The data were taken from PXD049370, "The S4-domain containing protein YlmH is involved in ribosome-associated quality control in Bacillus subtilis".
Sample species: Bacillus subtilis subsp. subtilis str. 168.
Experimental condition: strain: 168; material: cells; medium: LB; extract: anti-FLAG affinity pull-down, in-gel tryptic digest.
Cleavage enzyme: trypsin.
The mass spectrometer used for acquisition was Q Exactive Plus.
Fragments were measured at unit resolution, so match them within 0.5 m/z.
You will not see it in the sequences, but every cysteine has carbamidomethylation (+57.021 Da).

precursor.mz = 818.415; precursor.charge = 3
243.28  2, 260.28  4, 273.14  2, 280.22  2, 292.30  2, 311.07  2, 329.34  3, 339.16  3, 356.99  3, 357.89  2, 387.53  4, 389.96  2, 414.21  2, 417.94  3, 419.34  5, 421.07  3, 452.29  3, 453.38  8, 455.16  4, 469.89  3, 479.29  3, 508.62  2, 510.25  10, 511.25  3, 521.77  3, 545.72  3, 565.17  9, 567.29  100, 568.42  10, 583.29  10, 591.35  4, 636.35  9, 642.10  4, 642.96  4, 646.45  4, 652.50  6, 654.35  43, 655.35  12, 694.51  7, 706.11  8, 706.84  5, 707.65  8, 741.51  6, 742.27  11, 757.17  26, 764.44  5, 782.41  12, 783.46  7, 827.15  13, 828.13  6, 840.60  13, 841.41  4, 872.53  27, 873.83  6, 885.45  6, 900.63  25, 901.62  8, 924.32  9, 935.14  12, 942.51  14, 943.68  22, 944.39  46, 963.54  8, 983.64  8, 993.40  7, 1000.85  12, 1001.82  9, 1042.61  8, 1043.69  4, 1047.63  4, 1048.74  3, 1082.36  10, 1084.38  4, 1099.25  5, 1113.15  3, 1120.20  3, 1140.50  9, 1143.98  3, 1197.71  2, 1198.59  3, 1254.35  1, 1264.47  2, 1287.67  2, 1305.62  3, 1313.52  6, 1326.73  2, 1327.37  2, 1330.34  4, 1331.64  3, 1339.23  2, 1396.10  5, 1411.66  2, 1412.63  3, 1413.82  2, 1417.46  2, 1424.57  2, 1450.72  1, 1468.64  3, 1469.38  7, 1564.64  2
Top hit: EQVILSAVTGQADVGLAFSGGYDR
Posterior probability: 99%
Calculated mass: 2452.2234 Da | Matched intensity: 58% | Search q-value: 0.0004 | Taxon: Bacillus subtilis | Precursor neutral mass: 2452.223 Da | Residues the ladder does not order: E1-L5, S6-A7, G10-A12, D13-V14, G15-L16
Ion assignments:
567.29 → y5
944.39 → b19²⁺
654.35 → y6
872.53 → y8
757.17 → y15²⁺
900.63 → b18²⁺
827.15 → b17²⁺
840.60 → b8
655.35 → y6+i
1000.85 → b21²⁺
935.14 → b19-H2O²⁺
782.41 → b16-H2O²⁺
1082.36 → b22²⁺
510.25 → y4
583.29 → b5
568.42 → y5+i
636.35 → y6-H2O
1140.50 → b23²⁺
1042.61 → y10
963.54 → b20-H2O²⁺
741.51 → b7
652.50 → b6-H2O
841.41 → b8+i
1043.69 → y10+i
339.16 → b3-H2O
452.29 → b4-H2O
511.25 → y4+i
1197.71 → b12